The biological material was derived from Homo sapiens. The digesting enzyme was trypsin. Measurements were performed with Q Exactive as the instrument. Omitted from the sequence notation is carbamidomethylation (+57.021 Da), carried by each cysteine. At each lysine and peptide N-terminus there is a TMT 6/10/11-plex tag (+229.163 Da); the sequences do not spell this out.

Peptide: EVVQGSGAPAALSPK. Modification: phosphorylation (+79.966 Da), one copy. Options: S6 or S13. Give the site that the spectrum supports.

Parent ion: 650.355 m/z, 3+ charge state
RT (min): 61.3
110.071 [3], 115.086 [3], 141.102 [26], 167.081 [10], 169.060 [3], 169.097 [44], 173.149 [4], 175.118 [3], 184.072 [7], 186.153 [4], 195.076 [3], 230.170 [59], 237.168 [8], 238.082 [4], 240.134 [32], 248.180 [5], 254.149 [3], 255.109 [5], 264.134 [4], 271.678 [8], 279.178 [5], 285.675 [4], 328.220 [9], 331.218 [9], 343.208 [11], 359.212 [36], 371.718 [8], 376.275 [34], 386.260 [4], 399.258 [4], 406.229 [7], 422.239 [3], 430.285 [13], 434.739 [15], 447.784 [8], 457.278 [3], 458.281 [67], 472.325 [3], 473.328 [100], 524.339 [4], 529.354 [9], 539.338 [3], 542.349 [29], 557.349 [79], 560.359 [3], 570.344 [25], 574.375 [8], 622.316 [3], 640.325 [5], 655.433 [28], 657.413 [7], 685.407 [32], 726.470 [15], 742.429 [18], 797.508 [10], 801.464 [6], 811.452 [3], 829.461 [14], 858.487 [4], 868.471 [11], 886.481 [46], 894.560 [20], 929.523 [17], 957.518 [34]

S13, not S6, is consistent with b6+ at 829.461, b7+ at 886.481 and b8+ at 957.518. The site is S13: EVVQGSGAPAALS(ph)PK.

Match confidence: 99%
Ion assignments: y1+ = 376.275, y2+ = 473.328, y2++ = 237.168, y3+ = 640.325, b1+ = 359.212, b2+ = 458.281, b3+ = 557.349, b4+ = 685.407, b5+ = 742.429, b6+ = 829.461, b7+ = 886.481, b8+ = 957.518, y3-H3PO4+ = 542.349, y3-H2O+ = 622.316, y3-H3PO4++ = 271.678, y4-H3PO4+ = 655.433, y4-H3PO4++ = 328.220, y5-H3PO4+ = 726.470, y6-H3PO4+ = 797.508, y6-H3PO4++ = 399.258, y7-H3PO4+ = 894.560, y7-H3PO4++ = 447.784, b3-H2O+ = 539.338, b6-H2O+ = 811.452, b7-H2O+ = 868.471, a1+ = 331.218, a2+ = 430.285, a3+ = 529.354, a4+ = 657.413, a6+ = 801.464, a7+ = 858.487, a8+ = 929.523, AP-CO internal = 141.102, AP internal = 169.097, APA internal = 240.134, cleaved tag = 230.170